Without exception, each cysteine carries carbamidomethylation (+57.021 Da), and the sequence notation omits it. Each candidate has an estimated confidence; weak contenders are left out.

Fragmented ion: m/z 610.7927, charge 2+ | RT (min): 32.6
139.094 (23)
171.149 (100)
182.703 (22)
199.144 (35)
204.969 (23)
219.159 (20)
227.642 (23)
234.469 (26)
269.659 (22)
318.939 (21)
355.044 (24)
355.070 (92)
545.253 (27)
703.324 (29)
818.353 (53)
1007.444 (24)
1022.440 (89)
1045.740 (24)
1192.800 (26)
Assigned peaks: 545.253 is y5, 703.324 is y7, 818.353 is y8, 1022.440 is y10, 199.144 is b2, 171.149 is a2
Sequence: VVGFDGTPDGEK
Confidence in the match: 90%
Next best: n/a
Modifications: none; Molecular formula: C53H81N13O20; Bond coverage: 4 of 11; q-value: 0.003; Neutral mass: 1219.571 Da; Order not shown by the fragments: G3-F4, G6-T7, P8-K12

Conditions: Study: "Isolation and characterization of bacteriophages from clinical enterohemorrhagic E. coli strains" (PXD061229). Digest: trypsin. Instrument: Orbitrap Fusion Lumos (fragmentation by HCD).